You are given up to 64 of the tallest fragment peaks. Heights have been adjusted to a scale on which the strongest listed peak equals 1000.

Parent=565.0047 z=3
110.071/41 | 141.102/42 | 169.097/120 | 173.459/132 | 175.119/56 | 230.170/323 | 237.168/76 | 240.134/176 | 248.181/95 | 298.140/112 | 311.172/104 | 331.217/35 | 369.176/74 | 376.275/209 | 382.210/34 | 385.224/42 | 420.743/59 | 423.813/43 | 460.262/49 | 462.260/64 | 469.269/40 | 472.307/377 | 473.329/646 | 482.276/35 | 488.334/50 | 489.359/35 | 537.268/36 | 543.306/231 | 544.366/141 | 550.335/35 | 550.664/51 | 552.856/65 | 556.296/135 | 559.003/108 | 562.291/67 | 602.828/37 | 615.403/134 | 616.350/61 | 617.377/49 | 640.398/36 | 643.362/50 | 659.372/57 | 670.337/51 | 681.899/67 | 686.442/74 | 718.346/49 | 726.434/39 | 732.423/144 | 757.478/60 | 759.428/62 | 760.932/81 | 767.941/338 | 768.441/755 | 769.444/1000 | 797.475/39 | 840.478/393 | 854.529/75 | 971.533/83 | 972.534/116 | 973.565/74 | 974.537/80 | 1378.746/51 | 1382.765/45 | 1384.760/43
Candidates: {"[+229.1629]-TEEEEK[+229.1629]IK[+229.1629]": "fairly confident"}
PTMs: a TMT 6/10/11-plex tag on the N-terminus, a TMT 6/10/11-plex tag on K6 and a TMT 6/10/11-plex tag on K8 | Calculated monoisotopic mass: 1691.9914 Da | Intensity explained: 15% | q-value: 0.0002 | From protein: Ubiquitin carboxyl-terminal hydrolase isozyme L3 (UCHL3, P15374) | Position in protein: 67-74
Peaks accounted for: 230.170 [whole tag] | 376.275 [y1] | 559.003 [parent-H2O³⁺] | 681.899 [y7²⁺] | 552.856 [y5²⁺] | 659.372 [b7²⁺] | 488.334 [y4²⁺] | 617.377 [y6²⁺] | 460.262 [b2] | 718.346 [b4] | 423.813 [y3²⁺] | 602.828 [b6²⁺] | 331.217 [b1] | 489.359 [y2]

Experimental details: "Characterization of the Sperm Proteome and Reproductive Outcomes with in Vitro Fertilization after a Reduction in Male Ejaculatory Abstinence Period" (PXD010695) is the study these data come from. Species sampled: Homo sapiens. Conditions of this sample: material: sperm from semen; clinical group: normal. The protease used was trypsin. The peptide ions were fragmented by HCD; the mass spectrometer was Orbitrap Fusion.